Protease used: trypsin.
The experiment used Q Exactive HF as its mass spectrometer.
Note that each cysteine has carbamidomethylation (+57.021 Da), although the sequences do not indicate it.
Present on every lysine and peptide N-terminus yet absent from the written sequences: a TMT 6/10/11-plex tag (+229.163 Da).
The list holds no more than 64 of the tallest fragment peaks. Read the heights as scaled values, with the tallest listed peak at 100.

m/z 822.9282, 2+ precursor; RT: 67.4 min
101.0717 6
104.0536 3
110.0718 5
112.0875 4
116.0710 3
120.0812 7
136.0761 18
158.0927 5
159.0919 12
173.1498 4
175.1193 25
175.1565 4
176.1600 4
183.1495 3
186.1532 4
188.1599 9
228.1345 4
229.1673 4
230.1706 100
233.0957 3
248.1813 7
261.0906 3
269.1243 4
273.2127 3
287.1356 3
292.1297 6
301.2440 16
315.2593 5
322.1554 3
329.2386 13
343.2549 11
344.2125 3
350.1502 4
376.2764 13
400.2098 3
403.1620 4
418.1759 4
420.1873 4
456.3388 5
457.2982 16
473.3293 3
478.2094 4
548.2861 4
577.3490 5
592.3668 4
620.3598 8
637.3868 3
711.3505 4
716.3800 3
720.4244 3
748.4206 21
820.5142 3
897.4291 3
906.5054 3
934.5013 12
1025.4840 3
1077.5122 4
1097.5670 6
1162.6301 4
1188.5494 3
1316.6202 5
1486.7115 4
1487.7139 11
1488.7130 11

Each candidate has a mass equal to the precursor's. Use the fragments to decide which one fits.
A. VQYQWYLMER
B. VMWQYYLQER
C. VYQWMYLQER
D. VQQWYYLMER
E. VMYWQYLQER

A: VQYQWYLMER. Per candidate, the matched b and y ions number 13 for A, 3 for B, 5 for C, 9 for D and 3 for E.

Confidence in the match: 99%
Assigned peaks:
101.0717 → Imm-Q
104.0536 → Imm-M
112.0875 → Imm-R-17
136.0761 → Imm-Y
158.0927 → y1-17
159.0919 → Imm-W
175.1193 → y1
230.1706 → intact tag
287.1356 → y2-17
301.2440 → a1
329.2386 → b1
418.1759 → y3-17
420.1873 → QYQ internal
457.2982 → b2
478.2094 → YQW internal
548.2861 → y4
592.3668 → a3
620.3598 → b3
711.3505 → y5
720.4244 → a4
748.4206 → b4
897.4291 → y6
906.5054 → a5
934.5013 → b5
1025.4840 → y7
1097.5670 → b6
1188.5494 → y8
1316.6202 → y9